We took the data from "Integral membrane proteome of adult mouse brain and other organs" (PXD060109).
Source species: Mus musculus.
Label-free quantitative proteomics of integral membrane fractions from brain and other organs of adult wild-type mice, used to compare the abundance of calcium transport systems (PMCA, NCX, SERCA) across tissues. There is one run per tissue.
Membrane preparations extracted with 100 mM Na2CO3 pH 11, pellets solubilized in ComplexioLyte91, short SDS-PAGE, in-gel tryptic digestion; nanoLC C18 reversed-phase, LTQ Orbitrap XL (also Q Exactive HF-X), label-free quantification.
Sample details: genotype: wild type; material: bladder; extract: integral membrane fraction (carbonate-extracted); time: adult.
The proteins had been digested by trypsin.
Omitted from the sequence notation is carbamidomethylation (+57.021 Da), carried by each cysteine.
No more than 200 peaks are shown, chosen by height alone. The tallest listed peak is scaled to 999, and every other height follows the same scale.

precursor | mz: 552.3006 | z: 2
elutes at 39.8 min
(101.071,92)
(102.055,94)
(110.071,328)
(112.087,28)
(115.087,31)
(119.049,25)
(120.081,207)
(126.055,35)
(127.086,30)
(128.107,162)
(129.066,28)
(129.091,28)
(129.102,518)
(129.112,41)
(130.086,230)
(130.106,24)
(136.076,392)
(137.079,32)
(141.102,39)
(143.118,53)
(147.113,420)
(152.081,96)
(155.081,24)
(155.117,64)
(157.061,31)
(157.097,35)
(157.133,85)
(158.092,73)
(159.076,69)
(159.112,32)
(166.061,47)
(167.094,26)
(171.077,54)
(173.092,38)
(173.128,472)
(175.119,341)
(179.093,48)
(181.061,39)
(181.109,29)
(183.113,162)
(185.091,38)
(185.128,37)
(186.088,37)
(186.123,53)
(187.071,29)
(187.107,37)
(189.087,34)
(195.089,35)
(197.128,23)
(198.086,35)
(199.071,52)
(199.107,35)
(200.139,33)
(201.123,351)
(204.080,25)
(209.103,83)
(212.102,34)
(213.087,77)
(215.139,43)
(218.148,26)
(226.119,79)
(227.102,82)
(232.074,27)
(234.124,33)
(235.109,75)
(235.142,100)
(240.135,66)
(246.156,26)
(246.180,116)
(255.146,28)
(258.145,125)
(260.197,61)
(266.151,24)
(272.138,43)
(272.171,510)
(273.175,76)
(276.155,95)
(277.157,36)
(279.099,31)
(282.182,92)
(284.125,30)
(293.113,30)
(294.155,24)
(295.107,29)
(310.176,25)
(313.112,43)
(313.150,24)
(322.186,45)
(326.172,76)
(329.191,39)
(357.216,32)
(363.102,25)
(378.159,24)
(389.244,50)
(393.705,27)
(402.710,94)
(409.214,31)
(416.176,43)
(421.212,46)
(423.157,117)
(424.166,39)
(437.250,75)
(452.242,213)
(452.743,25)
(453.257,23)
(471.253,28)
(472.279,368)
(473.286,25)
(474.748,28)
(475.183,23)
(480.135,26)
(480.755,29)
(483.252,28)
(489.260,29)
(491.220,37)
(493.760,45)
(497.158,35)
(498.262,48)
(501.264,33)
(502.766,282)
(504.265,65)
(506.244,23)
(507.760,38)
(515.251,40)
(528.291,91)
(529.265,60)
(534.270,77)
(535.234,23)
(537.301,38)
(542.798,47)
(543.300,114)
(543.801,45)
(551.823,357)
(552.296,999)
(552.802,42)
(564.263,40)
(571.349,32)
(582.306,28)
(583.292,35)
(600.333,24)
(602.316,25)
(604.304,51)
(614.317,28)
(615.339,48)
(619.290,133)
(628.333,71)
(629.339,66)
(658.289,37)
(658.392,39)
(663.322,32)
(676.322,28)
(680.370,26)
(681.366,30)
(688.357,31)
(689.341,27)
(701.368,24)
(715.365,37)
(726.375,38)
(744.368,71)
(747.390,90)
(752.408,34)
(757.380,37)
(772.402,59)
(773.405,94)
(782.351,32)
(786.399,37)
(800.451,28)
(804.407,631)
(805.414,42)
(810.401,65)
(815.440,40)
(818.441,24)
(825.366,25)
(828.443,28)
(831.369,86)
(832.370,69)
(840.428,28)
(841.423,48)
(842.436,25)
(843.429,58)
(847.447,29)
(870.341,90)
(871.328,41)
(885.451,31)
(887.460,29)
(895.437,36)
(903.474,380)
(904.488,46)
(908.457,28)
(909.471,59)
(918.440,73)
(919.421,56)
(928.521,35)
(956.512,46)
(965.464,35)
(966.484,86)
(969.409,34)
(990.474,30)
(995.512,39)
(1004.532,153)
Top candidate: VTVGKDDIQ(+0.98)K
Assignment confidence: 99%
Not ruled out: none
Mods: deamidation on Q9
Chemical formula: C47H82N12O18
Theoretical neutral mass: 1102.5870 Da
Precursor error: -0.3 ppm
Bond coverage: 9 of 9
Precursor neutral mass: 1102.587 Da
Residues whose order the peaks leave open: none
What each peak is: 129.102 = y_1-H2O+ | 130.086 = y_1-NH3+ | 130.106 = y_1-H2O+ isotope | 147.113 = y_1+ | 173.128 = a_2+ | 183.113 = b_2-H2O+ | 201.123 = b_2+ | 258.145 = y_2-H2O+ | 276.155 = y_2+ | 277.157 = y_2+ isotope | 282.182 = b_3-H2O+ | 357.216 = b_4+ | 389.244 = y_3+ | 393.705 = y_7-H2O++ | 402.710 = y_7++ | 416.176 = internal-GKDD | 452.242 = y_8++ | 452.743 = y_8++ isotope | 493.760 = y_9-H2O++ | 502.766 = y_9++ | 504.265 = y_4+ | 543.300 = precursor-H2O++ | 543.801 = precursor-H2O++ isotope | 552.296 = precursor++ | 552.802 = precursor++ isotope | 600.333 = b_6+ | 619.290 = y_5+ | 715.365 = b_7+ | 747.390 = y_6+ | 786.399 = y_7-H2O+ | 800.451 = a_8+ | 804.407 = y_7+ | 805.414 = y_7+ isotope | 828.443 = b_8+ | 903.474 = y_8+ | 1004.532 = y_9+